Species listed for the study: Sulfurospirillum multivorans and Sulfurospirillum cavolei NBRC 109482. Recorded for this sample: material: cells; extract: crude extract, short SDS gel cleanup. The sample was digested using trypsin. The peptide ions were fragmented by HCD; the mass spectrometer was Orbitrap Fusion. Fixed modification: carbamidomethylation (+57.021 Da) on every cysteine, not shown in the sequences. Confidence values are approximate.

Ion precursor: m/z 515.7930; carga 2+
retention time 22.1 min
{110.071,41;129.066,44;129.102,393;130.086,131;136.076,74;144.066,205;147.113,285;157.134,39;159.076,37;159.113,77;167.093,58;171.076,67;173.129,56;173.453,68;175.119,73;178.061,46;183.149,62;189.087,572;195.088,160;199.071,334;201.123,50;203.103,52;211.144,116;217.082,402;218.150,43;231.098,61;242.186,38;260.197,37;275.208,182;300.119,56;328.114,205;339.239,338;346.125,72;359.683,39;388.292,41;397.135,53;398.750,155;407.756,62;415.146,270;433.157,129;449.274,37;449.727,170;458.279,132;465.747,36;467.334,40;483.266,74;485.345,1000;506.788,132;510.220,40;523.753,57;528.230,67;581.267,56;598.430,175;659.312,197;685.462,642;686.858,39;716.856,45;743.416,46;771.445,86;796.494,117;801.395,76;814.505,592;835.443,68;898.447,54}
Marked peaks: 129.102 is y1-H2O, 130.086 is y1-NH3, 147.113 is y1, 173.129 is SI-CO internal, 183.149 is IP-CO internal, 189.087 is a2, 199.071 is b2-H2O, 201.123 is SI internal, 203.103 is TE-CO internal, 211.144 is IP internal, 217.082 is b2, 231.098 is TE internal, 242.186 is LK internal, 275.208 is y2, 328.114 is b3-H2O, 339.239 is PLK internal, 346.125 is b3, 388.292 is y3, 398.750 is y7-H2O(2+), 407.756 is y7(2+), 415.146 is b4-H2O, 433.157 is b4, 449.274 is y8-H2O(2+), 458.279 is y8(2+), 467.334 is y4-H2O, 485.345 is y4, 506.788 is p-H2O(2+), 528.230 is b5-H2O, 598.430 is y5, 685.462 is y6, 796.494 is y7-H2O, 814.505 is y7
Interpretation: DTESIPLKK - almost certain, 99%
Elemental formula: C45H79N11O16
Mass error: +0.8 ppm
Cleavages seen: 8 of 8
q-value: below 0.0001
Measured neutral mass: 1029.571 Da
Order not shown by the fragments: none